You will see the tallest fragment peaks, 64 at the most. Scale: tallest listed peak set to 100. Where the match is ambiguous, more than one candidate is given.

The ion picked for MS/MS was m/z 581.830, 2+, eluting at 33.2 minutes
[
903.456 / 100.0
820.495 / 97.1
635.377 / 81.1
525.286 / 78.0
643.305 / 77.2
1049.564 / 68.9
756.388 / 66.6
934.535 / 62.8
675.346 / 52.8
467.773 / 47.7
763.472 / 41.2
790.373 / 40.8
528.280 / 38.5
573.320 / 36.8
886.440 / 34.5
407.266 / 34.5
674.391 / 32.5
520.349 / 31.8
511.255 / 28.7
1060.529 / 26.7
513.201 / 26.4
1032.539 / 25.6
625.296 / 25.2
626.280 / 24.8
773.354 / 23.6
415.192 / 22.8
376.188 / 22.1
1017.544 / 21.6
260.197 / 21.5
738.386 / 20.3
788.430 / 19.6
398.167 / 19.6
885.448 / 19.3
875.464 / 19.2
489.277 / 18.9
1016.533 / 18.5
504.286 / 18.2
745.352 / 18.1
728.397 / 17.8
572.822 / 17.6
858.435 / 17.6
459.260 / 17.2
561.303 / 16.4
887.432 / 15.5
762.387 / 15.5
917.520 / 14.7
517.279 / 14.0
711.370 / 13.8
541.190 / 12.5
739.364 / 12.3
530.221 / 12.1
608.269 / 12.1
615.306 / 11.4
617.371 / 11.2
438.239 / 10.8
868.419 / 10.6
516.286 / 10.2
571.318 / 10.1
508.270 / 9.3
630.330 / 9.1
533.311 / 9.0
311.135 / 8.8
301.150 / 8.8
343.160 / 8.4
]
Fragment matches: y2+ = 260.197 | y3+ = 407.266 | y4+ = 520.349 | y5+ = 635.377 | y6+ = 763.472 | y7+ = 820.495 | y8+ = 934.535 | y8++ = 467.773 | y9+ = 1049.564 | y9++ = 525.286 | b3+ = 343.160 | b5+ = 528.280 | b6+ = 643.305 | b7+ = 756.388 | b8+ = 903.456 | b9+ = 1016.533 | y5-H2O+ = 617.371 | y8-NH3++ = 459.260 | y9-NH3+ = 1032.539 | b5-NH3+ = 511.255 | b6-H2O+ = 625.296 | b6-NH3+ = 626.280 | b7-H2O+ = 738.386 | b7-NH3+ = 739.364 | b8-H2O+ = 885.448 | a6+ = 615.306 | a7+ = 728.397 | a8+ = 875.464 | p-H2O++ = 572.822 | p-NH3++ = 573.320 | GKD internal = 301.150 | DLF internal = 376.188 | DNGK internal = 415.192 | KDLF internal = 504.286 | b9+ isotope = 1017.544
Interpretation: LDNGKDLFIK
Estimated probability: 0.99
Modifications: none | Elemental formula: C53H87N13O16 | Monoisotopic mass: 1161.6394 Da | Intensity explained: 70% | Backbone bonds with an ion: 9 of 9

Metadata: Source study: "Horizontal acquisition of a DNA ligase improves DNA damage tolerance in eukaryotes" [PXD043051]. In terms of species, the sample is from Adineta vaga. The sample: material: whole animal soluble protein extract. Protease used: trypsin. These spectra were measured on timsTOF Pro.